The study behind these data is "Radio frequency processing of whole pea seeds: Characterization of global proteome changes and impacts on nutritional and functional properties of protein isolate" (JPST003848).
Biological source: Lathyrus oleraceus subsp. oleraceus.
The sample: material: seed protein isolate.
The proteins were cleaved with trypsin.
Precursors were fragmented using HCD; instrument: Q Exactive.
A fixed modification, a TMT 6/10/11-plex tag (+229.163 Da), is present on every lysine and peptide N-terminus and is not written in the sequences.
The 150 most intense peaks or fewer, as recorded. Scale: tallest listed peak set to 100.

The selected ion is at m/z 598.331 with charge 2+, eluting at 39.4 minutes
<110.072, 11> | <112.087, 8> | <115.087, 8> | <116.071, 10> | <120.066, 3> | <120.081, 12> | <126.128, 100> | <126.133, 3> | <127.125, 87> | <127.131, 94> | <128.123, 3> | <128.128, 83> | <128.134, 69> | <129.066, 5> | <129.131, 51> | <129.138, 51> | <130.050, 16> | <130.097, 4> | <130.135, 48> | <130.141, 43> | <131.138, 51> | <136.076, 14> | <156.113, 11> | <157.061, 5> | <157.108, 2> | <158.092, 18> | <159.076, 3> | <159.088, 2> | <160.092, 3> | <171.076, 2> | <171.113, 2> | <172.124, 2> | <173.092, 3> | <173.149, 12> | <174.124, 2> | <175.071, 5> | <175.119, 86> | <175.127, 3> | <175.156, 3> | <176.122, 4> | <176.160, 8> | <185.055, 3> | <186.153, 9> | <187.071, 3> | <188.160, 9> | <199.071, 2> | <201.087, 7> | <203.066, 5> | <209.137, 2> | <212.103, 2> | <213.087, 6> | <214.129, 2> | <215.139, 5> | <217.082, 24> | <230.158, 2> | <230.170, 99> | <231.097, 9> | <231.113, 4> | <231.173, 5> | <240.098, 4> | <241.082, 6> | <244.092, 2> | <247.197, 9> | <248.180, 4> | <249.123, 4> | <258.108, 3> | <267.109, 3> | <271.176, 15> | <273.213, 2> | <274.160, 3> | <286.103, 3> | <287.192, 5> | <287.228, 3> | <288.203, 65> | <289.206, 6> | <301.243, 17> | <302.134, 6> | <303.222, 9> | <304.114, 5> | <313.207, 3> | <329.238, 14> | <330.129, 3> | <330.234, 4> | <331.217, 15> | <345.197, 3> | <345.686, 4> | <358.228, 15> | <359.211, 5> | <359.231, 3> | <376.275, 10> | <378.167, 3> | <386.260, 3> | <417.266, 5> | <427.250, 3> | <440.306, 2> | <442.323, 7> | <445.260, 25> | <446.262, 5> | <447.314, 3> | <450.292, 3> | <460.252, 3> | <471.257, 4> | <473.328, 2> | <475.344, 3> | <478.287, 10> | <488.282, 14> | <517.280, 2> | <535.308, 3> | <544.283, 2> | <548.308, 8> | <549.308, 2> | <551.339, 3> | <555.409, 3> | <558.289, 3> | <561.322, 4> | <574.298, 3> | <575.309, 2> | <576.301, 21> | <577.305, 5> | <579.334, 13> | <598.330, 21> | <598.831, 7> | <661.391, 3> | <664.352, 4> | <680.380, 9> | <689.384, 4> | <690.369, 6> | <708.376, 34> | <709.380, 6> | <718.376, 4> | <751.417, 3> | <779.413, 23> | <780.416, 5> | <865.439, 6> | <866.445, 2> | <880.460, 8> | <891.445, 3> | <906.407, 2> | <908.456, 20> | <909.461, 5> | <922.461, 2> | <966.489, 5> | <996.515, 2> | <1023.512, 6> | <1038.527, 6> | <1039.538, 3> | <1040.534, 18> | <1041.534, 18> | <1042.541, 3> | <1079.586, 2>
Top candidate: TFTEAEIR (99%)
PTMs: only the fixed ones; Calculated mass: 1194.6447 Da; Intensity explained: 69%; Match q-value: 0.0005; From protein: CBM20 domain-containing protein (KIW84_066600, A0A9D4WIK2); Location: 655-662; Taxon: Pisum sativum
Fragment annotation: 112.087 = immonium R-NH3, 120.081 = immonium F, 126.128 = tag reporter, 126.133 = tag reporter, 127.125 = tag reporter, 127.131 = tag reporter, 128.123 = tag reporter, 128.128 = tag reporter, 128.134 = tag reporter, 129.131 = tag reporter, 129.138 = tag reporter, 130.135 = tag reporter, 130.141 = tag reporter, 131.138 = tag reporter, 157.108 = y1-H2O, 158.092 = y1-NH3, 175.119 = y1, 176.122 = y1+i, 230.170 = intact tag, 231.173 = intact tag+i, 271.176 = y2-NH3, 288.203 = y2, 289.206 = y2+i, 302.134 = int TEA, 303.222 = a1, 330.129 = int EAE, 331.217 = b1, 378.167 = int FTE, 450.292 = a2, 471.257 = y4-NH3, 478.287 = b2, 488.282 = y4, 551.339 = a3, 561.322 = b3-H2O, 579.334 = b3, 598.330 = precursor²⁺, 598.831 = precursor²⁺+i, 680.380 = a4, 690.369 = b4-H2O, 708.376 = b4, 709.380 = b4+i, 718.376 = y6, 751.417 = a5, 779.413 = b5, 780.416 = b5+i, 865.439 = y7, 866.445 = y7+i, 880.460 = a6, 908.456 = b6, 909.461 = b6+i